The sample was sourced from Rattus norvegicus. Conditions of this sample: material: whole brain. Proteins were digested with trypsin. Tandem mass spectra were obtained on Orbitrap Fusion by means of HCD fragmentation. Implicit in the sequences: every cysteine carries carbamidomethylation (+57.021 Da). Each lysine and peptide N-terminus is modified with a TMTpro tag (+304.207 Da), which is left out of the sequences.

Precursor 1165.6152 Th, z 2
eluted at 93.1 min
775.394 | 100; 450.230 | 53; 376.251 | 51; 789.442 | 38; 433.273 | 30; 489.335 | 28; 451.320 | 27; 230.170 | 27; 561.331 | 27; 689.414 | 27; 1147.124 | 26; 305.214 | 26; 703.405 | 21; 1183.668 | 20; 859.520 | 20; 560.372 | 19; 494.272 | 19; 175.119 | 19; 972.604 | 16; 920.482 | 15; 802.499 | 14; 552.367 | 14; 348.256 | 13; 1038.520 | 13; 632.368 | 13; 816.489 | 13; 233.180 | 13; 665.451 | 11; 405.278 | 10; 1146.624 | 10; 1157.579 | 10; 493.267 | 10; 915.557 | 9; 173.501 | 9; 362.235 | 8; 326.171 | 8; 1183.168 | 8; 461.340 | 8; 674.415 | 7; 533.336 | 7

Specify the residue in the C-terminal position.
R (arginine).

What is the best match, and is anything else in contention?
GAQAAIVVYDITNTDTFAR [near certain]

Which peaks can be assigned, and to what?
ion	m/z
y(1)+	175.119
whole tag	305.214
b(1)+	362.235
a(2)+	405.278
b(2)+	433.273
y(4)+	494.272
a(3)+	533.336
b(3)+	561.331
b(4)+	632.368
b(5)+	703.405
b(6)+	816.489
b(7)+	915.557
y(9)+	1038.520

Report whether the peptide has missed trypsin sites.
None.